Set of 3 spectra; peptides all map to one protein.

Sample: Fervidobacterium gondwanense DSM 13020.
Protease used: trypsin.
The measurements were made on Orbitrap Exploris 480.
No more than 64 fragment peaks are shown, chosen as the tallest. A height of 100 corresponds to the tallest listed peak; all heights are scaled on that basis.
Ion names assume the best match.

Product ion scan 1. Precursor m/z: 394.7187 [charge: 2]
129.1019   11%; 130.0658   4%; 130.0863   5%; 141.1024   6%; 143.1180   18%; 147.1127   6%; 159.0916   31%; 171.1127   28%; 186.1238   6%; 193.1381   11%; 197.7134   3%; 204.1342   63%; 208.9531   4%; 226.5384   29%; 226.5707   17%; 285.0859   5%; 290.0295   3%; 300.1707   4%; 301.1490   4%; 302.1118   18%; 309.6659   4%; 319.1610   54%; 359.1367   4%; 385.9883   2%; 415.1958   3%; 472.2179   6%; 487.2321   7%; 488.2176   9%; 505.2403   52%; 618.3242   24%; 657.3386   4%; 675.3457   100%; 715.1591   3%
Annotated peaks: {"y1-H2O+": 129.1019, "y1-NH3+": 130.0863, "a2+": 143.1180, "y1+": 147.1127, "imm W": 159.0916, "b2+": 171.1127, "y2-H2O+": 186.1238, "y2+": 204.1342, "internal LW": 300.1707, "y3-H2O+": 301.1490, "internal WD": 302.1118, "y5++": 309.6659, "y3+": 319.1610, "internal WDG": 359.1367, "internal LWD": 415.1958, "internal GLWD": 472.2179, "y4-H2O+": 487.2321, "y4-NH3+": 488.2176, "y4+": 505.2403, "y5+": 618.3242, "y6-H2O+": 657.3386, "y6+": 675.3457}
Ranked matches: {"LGLWDGK": "99%"}

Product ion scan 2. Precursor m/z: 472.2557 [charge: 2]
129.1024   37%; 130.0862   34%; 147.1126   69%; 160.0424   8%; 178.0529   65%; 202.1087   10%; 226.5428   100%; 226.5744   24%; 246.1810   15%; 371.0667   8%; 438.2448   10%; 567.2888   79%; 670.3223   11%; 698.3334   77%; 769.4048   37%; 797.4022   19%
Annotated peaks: {"y1-H2O+": 129.1024, "y1-NH3+": 130.0862, "y1+": 147.1126, "y2+": 246.1810, "b4+": 438.2448, "b5+": 567.2888, "b6+": 698.3334, "a7+": 769.4048, "b7+": 797.4022}
Ranked matches: {"[-17.0265]-QRVAEMVK": "99%"}

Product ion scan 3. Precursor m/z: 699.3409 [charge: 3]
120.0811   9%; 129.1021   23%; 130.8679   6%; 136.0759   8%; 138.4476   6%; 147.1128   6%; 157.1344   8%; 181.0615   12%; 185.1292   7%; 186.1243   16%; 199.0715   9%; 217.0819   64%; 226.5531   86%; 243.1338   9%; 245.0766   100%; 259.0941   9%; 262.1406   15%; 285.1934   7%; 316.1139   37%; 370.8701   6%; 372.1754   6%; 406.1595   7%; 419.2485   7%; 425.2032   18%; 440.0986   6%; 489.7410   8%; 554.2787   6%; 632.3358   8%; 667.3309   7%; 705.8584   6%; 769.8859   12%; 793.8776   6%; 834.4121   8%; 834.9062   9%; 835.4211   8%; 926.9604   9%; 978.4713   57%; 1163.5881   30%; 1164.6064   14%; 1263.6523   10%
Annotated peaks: {"imm F": 120.0811, "y1-H2O+": 129.1021, "imm Y": 136.0759, "y1+": 147.1128, "internal AL-CO": 157.1344, "internal AL": 185.1292, "internal GK": 186.1243, "a2+": 217.0819, "internal LE": 243.1338, "b2+": 245.0766, "internal EE": 259.0941, "y2+": 262.1406, "internal VGK": 285.1934, "b3+": 316.1139, "internal LEE": 372.1754, "internal EEF": 406.1595, "y3+": 425.2032, "y8++": 489.7410, "internal PVDEI": 554.2787, "y5+": 667.3309, "y13++": 769.8859, "y14++": 834.4121, "y14++ isotope": 834.9062, "y8+": 978.4713, "y10+": 1163.5881}
Ranked matches: {"DEALEEFVGKPVDEIYDK": "99%"}

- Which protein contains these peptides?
  Peptide/nickel transport system substrate-binding protein (SAMN02745226_00706, A0A1M7SBG3).

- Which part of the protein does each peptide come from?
  DEALEEFVGKPVDEIYDK (144-161), LGLWDGK (225-231), QRVAEMVK (455-462).

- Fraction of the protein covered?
  Coverage by residue: 33 of 616 (5%).